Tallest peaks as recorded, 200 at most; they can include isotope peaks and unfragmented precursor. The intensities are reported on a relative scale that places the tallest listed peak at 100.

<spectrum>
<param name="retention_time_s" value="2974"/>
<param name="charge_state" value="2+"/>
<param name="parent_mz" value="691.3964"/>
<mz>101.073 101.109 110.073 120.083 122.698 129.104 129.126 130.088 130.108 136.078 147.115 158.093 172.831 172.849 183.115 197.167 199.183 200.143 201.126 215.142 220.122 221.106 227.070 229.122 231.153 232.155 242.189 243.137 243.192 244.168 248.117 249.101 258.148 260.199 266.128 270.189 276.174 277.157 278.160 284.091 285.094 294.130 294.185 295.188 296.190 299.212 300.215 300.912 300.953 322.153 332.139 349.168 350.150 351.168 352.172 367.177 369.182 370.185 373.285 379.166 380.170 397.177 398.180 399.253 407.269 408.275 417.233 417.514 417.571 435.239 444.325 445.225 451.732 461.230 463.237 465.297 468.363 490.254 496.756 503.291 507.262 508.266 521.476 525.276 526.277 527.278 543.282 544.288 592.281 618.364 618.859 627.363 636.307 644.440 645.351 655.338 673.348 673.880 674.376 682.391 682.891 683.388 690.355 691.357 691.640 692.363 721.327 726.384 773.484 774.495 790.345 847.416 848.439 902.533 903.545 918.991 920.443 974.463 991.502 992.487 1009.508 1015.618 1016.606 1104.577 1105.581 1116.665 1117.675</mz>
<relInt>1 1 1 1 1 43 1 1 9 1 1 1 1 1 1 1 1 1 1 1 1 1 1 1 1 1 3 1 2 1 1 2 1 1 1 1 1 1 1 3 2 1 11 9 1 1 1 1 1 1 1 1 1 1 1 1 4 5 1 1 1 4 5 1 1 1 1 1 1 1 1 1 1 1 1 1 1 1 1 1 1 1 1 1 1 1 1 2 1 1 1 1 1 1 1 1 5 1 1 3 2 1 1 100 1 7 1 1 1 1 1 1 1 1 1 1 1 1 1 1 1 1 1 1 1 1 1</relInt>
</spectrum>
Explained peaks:
y1 +K 147.115
y2 +L 260.199
y3 +L 373.285
y4 +A 444.325
y6 +SI 644.440
y7 +E 773.484
y8 +E 902.533
y9 +L 1015.618
y10 +T 1116.665
y11(2+) +H 627.363
b2 +QH 266.128
b3 +T 367.177
b9 1009.508
y1-H2O 129.104
y1-NH3 130.088
y2-H2O 242.189
y11-H2O(2+) 618.364
b2-H2O 248.117
b2-NH3 249.101
b3-H2O 349.168
b3-NH3 350.150
b4-NH3 463.237
b5-NH3 592.281
b6-NH3 721.327
b8-NH3(2+) 461.230
b9-H2O 991.502
b9-NH3 992.487
b10-H2O 1104.577
a1 101.073
precursor-H2O(2+) 682.391
imm. K 101.109
imm. H 110.073
y1-H2O 13C 130.108
precursor-H2O(2+) 13C 682.891
precursor-H2O(2+) 13C2 683.388
y8 13C 903.545
b10-H2O 13C 1105.581
y10 13C 1117.675
Proposed peptide: QHTLEESIALLK (0.90)
Molecular formula: C61H104N16O20 | Bond coverage: 10 of 11

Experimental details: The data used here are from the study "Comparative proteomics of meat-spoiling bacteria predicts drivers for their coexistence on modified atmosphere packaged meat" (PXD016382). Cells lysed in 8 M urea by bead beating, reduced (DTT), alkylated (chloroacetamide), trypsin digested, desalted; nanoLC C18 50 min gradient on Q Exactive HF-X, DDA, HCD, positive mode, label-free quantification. Conditions of this sample: material: bacterial cells; medium: meat simulation medium; time: exponential growth phase. The digestion used trypsin. Which instrument and fragmentation? Q Exactive HF-X and HCD.